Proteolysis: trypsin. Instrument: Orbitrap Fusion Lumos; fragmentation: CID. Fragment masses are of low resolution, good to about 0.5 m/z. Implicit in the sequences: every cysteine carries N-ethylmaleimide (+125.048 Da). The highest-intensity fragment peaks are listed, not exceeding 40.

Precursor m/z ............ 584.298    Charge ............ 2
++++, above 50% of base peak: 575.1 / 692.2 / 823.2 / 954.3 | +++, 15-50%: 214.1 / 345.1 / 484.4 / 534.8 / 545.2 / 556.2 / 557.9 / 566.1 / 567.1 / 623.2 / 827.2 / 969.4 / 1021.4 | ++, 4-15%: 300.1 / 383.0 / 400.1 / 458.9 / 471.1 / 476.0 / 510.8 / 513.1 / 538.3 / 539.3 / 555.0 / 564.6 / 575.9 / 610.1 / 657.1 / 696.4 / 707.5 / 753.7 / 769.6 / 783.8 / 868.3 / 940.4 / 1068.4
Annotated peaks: 545.2 y_5, 692.2 y_6, 823.2 y_7, 954.3 y_8, 1068.4 y_9, 534.8 y_9++, 214.1 b_2, 345.1 b_3, 476.0 b_4, 623.2 b_5, 1021.4 b_9, 471.1 y_4-NH3, 458.9 b_4-NH3, 575.1 parent-H2O++
Ranked matches:
- VNMMFGDIIK | almost certain
PTMs: none; Chemical formula: C52H86N12O14S2; Bonds covered: 6 of 9; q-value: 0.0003; Stretches of unproven order: G6-I9